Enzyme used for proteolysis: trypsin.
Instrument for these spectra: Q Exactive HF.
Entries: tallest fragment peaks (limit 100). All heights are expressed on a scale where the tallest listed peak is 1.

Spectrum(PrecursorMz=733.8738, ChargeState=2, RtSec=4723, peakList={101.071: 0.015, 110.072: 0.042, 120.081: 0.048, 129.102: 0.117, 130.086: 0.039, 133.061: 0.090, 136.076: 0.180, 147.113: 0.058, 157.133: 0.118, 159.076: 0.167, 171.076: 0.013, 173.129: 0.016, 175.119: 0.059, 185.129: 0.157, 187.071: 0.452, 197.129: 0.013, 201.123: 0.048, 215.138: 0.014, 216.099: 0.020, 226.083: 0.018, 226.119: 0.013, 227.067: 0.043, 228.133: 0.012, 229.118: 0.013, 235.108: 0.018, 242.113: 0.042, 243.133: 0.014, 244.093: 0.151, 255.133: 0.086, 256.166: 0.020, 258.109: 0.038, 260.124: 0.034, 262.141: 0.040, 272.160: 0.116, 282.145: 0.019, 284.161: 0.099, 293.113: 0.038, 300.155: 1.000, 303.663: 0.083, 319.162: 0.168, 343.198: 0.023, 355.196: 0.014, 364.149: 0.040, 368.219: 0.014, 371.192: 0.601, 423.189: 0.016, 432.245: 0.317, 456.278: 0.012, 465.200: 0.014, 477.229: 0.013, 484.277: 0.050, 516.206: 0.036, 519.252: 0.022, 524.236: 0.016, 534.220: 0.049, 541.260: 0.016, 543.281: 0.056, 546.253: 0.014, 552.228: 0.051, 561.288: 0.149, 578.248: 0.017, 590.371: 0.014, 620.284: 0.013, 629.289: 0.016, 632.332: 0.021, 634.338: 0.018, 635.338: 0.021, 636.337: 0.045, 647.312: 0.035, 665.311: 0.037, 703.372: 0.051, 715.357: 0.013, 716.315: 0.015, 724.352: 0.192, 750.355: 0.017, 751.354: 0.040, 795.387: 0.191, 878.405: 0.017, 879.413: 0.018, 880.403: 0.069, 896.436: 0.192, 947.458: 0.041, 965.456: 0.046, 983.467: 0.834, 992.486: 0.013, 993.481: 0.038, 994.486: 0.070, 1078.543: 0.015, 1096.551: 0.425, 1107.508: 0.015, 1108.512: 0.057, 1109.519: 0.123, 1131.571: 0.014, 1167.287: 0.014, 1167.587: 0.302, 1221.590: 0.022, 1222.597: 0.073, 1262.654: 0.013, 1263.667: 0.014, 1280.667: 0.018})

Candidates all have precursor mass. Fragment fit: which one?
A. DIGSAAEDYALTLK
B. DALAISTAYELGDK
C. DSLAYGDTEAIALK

B
Per candidate, the matched b and y ions number 2 for A, 16 for B and 1 for C.

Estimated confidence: 0.99
Peak annotations: 300.155 -> b3, 983.467 -> y9, 371.192 -> b4, 187.071 -> b2, 1096.551 -> y10, 432.245 -> y4, 1167.587 -> y11, 896.436 -> y8, 724.352 -> y6, 795.387 -> y7, 136.076 -> imm. Y, 319.162 -> y3, 159.076 -> a2, 185.129 -> internal AL, 561.288 -> y5, 157.133 -> internal AL-CO, 129.102 -> y1-H2O, 272.160 -> a3, 147.113 -> y1, 543.281 -> y5-H2O, 484.277 -> b5, 201.123 -> internal IS, 965.456 -> y9-H2O, 242.113 -> internal STA-H2O, 364.149 -> internal AYE, 262.141 -> y2, 130.086 -> y1-NH3, 293.113 -> internal YE, 260.124 -> internal STA, 343.198 -> a4, 632.332 -> y12-NH3^2+, 256.166 -> internal ALA, 282.145 -> b3-H2O, 1280.667 -> y12, 879.413 -> y8-NH3, 235.108 -> internal AY, 173.129 -> internal IS-CO, 423.189 -> internal STAY, 1078.543 -> y10-H2O, 1263.667 -> y12-H2O iso1, 215.138 -> internal EL-CO, 465.200 -> internal TAYE, 243.133 -> internal EL, 1262.654 -> y12-H2O